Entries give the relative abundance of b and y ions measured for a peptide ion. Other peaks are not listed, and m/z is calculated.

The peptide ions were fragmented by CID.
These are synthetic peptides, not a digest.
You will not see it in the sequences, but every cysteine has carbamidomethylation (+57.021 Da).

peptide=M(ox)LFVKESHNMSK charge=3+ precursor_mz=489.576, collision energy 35
147.113, 2 <y1>
183.096, 1 <y3++>
234.145, 4 <y2>
240.118, 1 <y4++>
261.127, 8 <b2>
308.647, 3 <y5++>
318.183, 1 <b5++>
352.163, 27 <y6++>
365.185, 2 <y3>
382.704, 1 <b6++>
408.195, 11 <b3>
416.685, 4 <y7++>
426.220, 2 <b7++>
479.228, 10 <y4>
480.732, 21 <y8++>
494.750, 2 <b8++>
507.264, 2 <b4>
530.266, 22 <y9++>
551.771, 3 <b9++>
603.800, 100 <y10++>
616.287, 26 <y5>
617.291, 5 <b10++>
635.359, 1 <b5>
660.342, 22 <y11++>
660.807, 22 <b11++>
703.319, 3 <y6>
764.401, 7 <b6>
832.362, 2 <y7>
851.433, 1 <b7>
960.457, 1 <y8>
988.492, 1 <b8>
1059.525, 1 <y9>
1206.594, 1 <y10>

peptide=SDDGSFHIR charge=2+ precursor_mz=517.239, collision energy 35
175.119, 12 <y1>
203.066, 9 <b2>
286.669, 2 <y4++>
288.203, 19 <y2>
318.093, 9 <b3>
358.696, 43 <y6++>
375.115, 1 <b4>
416.209, 100 <y7++>
425.262, 27 <y3>
462.147, 4 <b5>
473.723, 12 <y8++>
572.330, 29 <y4>
609.215, 2 <b6>
659.362, 14 <y5>
716.384, 28 <y6>
746.274, 11 <b7>
831.411, 27 <y7>
859.358, 12 <b8>
946.438, 1 <y8>

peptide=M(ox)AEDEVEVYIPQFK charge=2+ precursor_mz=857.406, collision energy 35
294.181, 3 <y2>
348.122, 2 <b3>
422.240, 1 <y3>
463.149, 3 <b4>
512.279, 1 <y8++>
519.293, 100 <y4>
592.192, 4 <b5>
626.335, 1 <y10++>
632.377, 26 <y5>
691.260, 9 <b6>
748.369, 1 <y12++>
795.440, 34 <y6>
820.303, 10 <b7>
894.508, 14 <y7>
919.371, 20 <b8>
1023.551, 23 <y8>
1082.435, 27 <b9>
1122.619, 11 <y9>
1195.519, 72 <b10>
1251.662, 3 <y10>
1292.572, 1 <b11>
1366.689, 5 <y11>
1420.630, 1 <b12>
1495.731, 2 <y12>
1566.769, 1 <y13>
1567.698, 3 <b13>

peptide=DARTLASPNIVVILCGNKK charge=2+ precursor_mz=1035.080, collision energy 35
343.172, 2 <b3>
389.251, 4 <y3>
444.220, 5 <b4>
446.272, 2 <y4>
520.280, 3 <b10++>
557.304, 8 <b5>
572.350, 4 <y10++>
606.303, 5 <y5>
619.349, 3 <b12++>
628.341, 17 <b6>
629.371, 5 <y11++>
715.373, 6 <b7>
719.387, 6 <y6>
721.413, 13 <y13++>
732.433, 5 <b14++>
812.426, 11 <b8>
812.448, 11 <b15++>
813.474, 8 <y15++>
832.471, 8 <y7>
897.980, 14 <b17++>
926.469, 12 <b9>
931.539, 6 <y8>
977.567, 100 <y18++>
1039.553, 3 <b10>
1138.621, 8 <b11>
1143.692, 2 <y10>
1237.690, 3 <b12>
1257.735, 4 <y11>
1350.774, 5 <b13>
1354.787, 3 <y12>
1441.820, 20 <y13>
1463.858, 3 <b14>
1512.857, 2 <y14>
1623.889, 1 <b15>
1625.941, 2 <y15>
1680.910, 3 <b16>
1726.988, 2 <y16>
1794.953, 8 <b17>
1923.048, 3 <b18>

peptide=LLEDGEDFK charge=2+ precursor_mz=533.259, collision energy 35
227.175, 22 <b2>
294.181, 11 <y2>
356.218, 4 <b3>
409.208, 2 <y3>
420.175, 1 <y7++>
471.245, 5 <b4>
476.717, 3 <y8++>
538.251, 1 <y4>
595.272, 7 <y5>
657.309, 1 <b6>
710.299, 21 <y6>
772.336, 12 <b7>
839.342, 100 <y7>
919.404, 1 <b8>
952.426, 7 <y8>

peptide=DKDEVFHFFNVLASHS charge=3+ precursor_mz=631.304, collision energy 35
201.093, 1 <y4++>
243.109, 5 <y2>
244.129, 4 <b2>
244.603, 4 <b4++>
257.635, 1 <y5++>
307.169, 1 <y6++>
330.141, 6 <y3>
359.156, 6 <b3>
367.671, 1 <b6++>
488.199, 4 <b4>
509.735, 11 <b8++>
514.262, 34 <y5>
579.788, 11 <y10++>
583.269, 8 <b9++>
587.267, 45 <b5>
613.330, 17 <y6>
640.291, 10 <b10++>
653.322, 11 <y11++>
689.825, 23 <b11++>
702.857, 9 <y12++>
727.373, 27 <y7>
734.336, 13 <b6>
746.367, 10 <b12++>
781.886, 11 <b13++>
824.891, 67 <y14++>
825.402, 100 <b14++>
871.394, 16 <b7>
874.442, 29 <y8>
888.939, 1 <y15++>
893.931, 3 <b15++>
1018.463, 3 <b8>
1021.510, 19 <y9>
1158.569, 3 <y10>
1165.531, 2 <b9>
1279.574, 1 <b10>
1305.637, 1 <y11>
1378.643, 1 <b11>
1404.706, 1 <y12>
1491.727, 1 <b12>
1533.749, 1 <y13>
1562.764, 1 <b13>

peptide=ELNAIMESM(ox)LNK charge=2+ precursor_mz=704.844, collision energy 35
243.134, 2 <b2>
261.156, 5 <y2>
357.177, 6 <b3>
369.179, 1 <y6++>
374.240, 6 <y3>
428.214, 13 <b4>
491.241, 1 <y8++>
521.275, 8 <y4>
541.298, 27 <b5>
583.781, 7 <y10++>
608.307, 23 <y5>
640.323, 4 <y11++>
672.339, 19 <b6>
737.350, 26 <y6>
801.381, 10 <b7>
868.390, 100 <y7>
888.413, 4 <b8>
981.474, 31 <y8>
1035.448, 6 <b9>
1052.511, 10 <y9>
1148.533, 10 <b10>
1166.554, 10 <y10>
1262.576, 13 <b11>
1279.638, 1 <y11>

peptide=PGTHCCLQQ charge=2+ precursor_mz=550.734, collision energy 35
155.081, 1 <b2>
197.098, 1 <b4++>
256.129, 1 <b3>
275.135, 6 <y2>
277.113, 19 <b5++>
357.128, 3 <b6++>
388.219, 2 <y3>
393.188, 14 <b4>
413.670, 9 <b7++>
473.697, 1 <y7++>
477.700, 100 <b8++>
502.208, 1 <y8++>
553.219, 1 <b5>
708.280, 12 <y5>
713.249, 9 <b6>
826.333, 37 <b7>
845.339, 2 <y6>
946.387, 1 <y7>
954.392, 64 <b8>
1003.408, 1 <y8>

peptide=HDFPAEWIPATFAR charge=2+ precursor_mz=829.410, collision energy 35
246.156, 1 <y2>
253.093, 12 <b2>
388.227, 1 <y7++>
393.224, 2 <y3>
400.162, 24 <b3>
442.190, 1 <b7++>
481.266, 1 <y8++>
494.272, 2 <y4>
497.214, 2 <b4>
545.788, 1 <y9++>
547.259, 1 <b9++>
565.309, 2 <y5>
568.251, 4 <b5>
581.306, 1 <y10++>
629.833, 6 <y11++>
633.301, 1 <b11++>
662.362, 78 <y6>
697.294, 15 <b6>
703.367, 19 <y12++>
706.835, 1 <b12++>
742.354, 1 <b13++>
760.880, 1 <y13++>
775.446, 20 <y7>
883.373, 11 <b7>
961.525, 30 <y8>
996.457, 36 <b8>
1090.568, 11 <y9>
1093.510, 1 <b9>
1161.605, 7 <y10>
1164.547, 2 <b10>
1258.658, 100 <y11>
1265.595, 1 <b11>
1405.726, 29 <y12>
1412.663, 1 <b12>
1483.700, 2 <b13>
1520.753, 6 <y13>

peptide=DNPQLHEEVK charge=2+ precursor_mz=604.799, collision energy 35
230.077, 2 <b2>
246.181, 7 <y2>
321.166, 1 <y5++>
327.130, 1 <b3>
375.224, 2 <y3>
377.708, 1 <y6++>
417.691, 1 <b7++>
441.738, 1 <y7++>
455.188, 2 <b4>
482.212, 1 <b8++>
490.264, 100 <y8++>
504.266, 5 <y4>
547.285, 64 <y9++>
568.273, 4 <b5>
641.325, 10 <y5>
705.331, 3 <b6>
754.409, 8 <y6>
834.374, 4 <b7>
882.468, 3 <y7>
963.417, 13 <b8>
979.521, 12 <y8>
1062.485, 6 <b9>

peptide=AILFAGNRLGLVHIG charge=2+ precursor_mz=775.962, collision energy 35
298.213, 2 <b3>
326.182, 8 <y3>
354.724, 1 <y7++>
422.245, 1 <b8++>
425.251, 3 <y4>
445.281, 1 <b4>
507.298, 1 <b10++>
516.318, 3 <b5>
518.307, 1 <y10++>
538.335, 2 <y5>
553.825, 3 <y11++>
563.840, 4 <b11++>
573.340, 4 <b6>
595.356, 3 <y6>
613.374, 4 <b12++>
627.359, 6 <y12++>
681.904, 100 <b13++>
683.901, 10 <y13++>
687.382, 3 <b7>
708.440, 4 <y7>
738.446, 92 <b14++>
843.484, 4 <b8>
864.541, 1 <y8>
956.568, 6 <b9>
978.584, 1 <y9>
1013.589, 3 <b10>
1035.606, 9 <y10>
1106.643, 6 <y11>
1126.673, 11 <b11>
1225.742, 40 <b12>
1253.711, 3 <y12>
1362.800, 1 <b13>
1366.795, 1 <y13>